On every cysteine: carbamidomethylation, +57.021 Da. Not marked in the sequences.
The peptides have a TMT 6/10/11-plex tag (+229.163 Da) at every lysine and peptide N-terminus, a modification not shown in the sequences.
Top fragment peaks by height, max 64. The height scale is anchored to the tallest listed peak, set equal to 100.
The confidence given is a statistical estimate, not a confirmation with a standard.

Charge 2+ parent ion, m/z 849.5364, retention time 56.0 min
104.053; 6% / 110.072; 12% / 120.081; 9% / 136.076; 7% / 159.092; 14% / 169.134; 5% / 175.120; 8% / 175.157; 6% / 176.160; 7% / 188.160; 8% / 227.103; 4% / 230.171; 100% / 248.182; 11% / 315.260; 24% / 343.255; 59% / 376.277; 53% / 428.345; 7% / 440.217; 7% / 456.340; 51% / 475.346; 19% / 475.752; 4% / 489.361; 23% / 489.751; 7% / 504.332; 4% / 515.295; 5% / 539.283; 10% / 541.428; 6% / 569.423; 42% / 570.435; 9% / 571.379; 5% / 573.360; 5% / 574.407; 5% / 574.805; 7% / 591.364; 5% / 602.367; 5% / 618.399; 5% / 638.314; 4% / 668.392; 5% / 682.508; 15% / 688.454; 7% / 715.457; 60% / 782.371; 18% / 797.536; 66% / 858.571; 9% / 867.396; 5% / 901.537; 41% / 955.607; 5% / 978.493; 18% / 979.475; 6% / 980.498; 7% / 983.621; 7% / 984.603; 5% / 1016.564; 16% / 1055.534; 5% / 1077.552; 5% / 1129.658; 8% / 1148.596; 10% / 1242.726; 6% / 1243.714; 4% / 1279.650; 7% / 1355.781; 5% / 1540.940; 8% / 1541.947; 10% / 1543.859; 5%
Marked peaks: 376.277 is y1 +K, 489.361 is y2 +L, 618.399 is y3 +E, 715.457 is y4 +P, 901.537 is y5 +W, 1016.564 is y6 +D, 1129.658 is y7 +I, 1242.726 is y8 +L, 343.255 is b1 +L, 456.340 is b2 +L, 569.423 is b3 +L, 682.508 is b4 +I, 797.536 is b5 +D, 983.621 is b6 +W, 315.260 is a1, 428.345 is a2, 541.428 is a3, 227.103 is int PE, 159.092 is imm(W), 230.171 is intact tag
Peptide call: LLLIDWPELK
Est. probability: 99%
Mods: only the fixed ones
Mass error: +2.9 ppm
Backbone bonds with an ion: 9 of 9
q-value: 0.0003
Protein: Structural maintenance of chromosomes flexible hinge domain-containing protein 1 (SMCHD1, A6NHR9)
Position in protein: 1257-1266
Species: Homo sapiens
Measured neutral mass: 1697.058 Da

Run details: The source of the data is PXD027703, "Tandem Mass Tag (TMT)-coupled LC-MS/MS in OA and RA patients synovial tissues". The sample analysed here came from Homo sapiens. Experimental condition: run type: fraction series; material: synovial tissue; mixed groups: rheumatoid arthritis pools and osteoarthritis pools; extract: high pH reversed-phase peptide fraction. The sample was digested using trypsin. Data were collected with HCD fragmentation on Q Exactive.